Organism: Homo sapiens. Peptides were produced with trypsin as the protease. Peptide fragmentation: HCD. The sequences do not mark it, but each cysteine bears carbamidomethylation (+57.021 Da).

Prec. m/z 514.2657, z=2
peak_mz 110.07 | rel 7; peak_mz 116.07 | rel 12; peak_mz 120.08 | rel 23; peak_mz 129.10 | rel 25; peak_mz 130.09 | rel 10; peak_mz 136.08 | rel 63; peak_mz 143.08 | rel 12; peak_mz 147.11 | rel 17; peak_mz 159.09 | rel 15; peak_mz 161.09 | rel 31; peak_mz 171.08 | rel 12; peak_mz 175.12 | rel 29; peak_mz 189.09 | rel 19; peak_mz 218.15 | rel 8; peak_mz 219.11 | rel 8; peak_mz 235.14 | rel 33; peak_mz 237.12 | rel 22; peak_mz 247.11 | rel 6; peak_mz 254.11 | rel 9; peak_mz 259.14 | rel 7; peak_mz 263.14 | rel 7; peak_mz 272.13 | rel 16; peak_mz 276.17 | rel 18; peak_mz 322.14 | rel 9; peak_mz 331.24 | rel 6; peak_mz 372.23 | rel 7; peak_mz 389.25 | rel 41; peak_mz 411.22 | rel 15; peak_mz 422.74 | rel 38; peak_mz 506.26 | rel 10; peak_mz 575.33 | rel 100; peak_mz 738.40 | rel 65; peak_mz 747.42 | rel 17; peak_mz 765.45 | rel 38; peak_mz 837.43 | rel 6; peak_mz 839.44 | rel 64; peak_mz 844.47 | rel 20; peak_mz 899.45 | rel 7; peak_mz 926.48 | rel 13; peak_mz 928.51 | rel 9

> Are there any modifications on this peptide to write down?
No, none to report.

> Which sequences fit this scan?
- TSTYWLTR (near certain)

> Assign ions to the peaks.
[(136.08, "immonium Y"), (159.09, "immonium W"), (161.09, "a2"), (171.08, "b2-H2O"), (175.12, "y1"), (189.09, "b2"), (259.14, "y2-NH3"), (272.13, "b3-H2O"), (276.17, "y2"), (372.23, "y3-NH3"), (389.25, "y3"), (411.22, "y6-H2O(2+)"), (575.33, "y4"), (738.40, "y5"), (839.44, "y6"), (926.48, "y7")]

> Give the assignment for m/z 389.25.
Ion y3 is the peak at m/z 389.25: the last 3 residues (LTR), charge 1+.

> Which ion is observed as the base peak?
m/z 575.33: y4, the last 4 residues (WLTR), charge 1+.